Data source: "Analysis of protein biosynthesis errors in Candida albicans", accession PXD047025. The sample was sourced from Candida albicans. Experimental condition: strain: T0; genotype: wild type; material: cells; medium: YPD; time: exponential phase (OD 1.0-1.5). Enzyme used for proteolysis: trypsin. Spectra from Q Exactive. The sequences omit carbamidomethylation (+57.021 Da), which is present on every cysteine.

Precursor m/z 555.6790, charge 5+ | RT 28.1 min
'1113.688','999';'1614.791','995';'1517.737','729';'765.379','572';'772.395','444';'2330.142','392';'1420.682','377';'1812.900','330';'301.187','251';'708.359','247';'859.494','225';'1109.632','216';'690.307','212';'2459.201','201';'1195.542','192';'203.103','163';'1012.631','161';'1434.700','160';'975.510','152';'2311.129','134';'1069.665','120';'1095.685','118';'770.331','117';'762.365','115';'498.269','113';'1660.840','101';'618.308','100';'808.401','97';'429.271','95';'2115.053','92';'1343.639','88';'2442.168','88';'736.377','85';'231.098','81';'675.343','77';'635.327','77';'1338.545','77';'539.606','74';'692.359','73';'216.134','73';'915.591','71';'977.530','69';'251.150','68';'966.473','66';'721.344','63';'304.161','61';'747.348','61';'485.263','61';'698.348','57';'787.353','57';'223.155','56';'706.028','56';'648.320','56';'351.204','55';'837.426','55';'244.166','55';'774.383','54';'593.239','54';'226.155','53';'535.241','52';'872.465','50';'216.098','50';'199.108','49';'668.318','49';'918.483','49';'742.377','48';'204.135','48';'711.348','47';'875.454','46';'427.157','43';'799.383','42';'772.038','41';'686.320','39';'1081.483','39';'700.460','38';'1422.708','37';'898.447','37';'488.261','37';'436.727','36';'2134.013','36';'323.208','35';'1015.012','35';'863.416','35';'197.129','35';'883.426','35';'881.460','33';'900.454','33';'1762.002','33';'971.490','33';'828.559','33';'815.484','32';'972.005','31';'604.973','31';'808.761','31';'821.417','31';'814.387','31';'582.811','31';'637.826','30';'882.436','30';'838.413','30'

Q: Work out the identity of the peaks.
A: 197.129: b2-H2O, 323.208: int. PPK, 351.204: y3, 498.269: y4, 604.973: y16^3+, 618.308: y5-NH3, 635.327: y5, 736.377: y6, 747.348: b7, 799.383: y14-NH3^2+, 837.426: y7, 898.447: y16-NH3^2+, 966.473: y8, 1081.483: y9, 1195.542: y10, 1420.682: y12, 1434.700: b14-NH3, 1517.737: y13, 1614.791: y14, 1812.900: y16, 2115.053: y19, 2330.142: y21, 2442.168: y22-NH3, 2459.201: y22

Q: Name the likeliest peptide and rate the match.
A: LTTENTSSKPTPPPKNDETTHFGFK
How sure: secure, 99%

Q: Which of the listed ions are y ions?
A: y3, y4, y5, y6, y7, y8, y9, y10, y12, y13, y14, y16, y19, y21 and y22.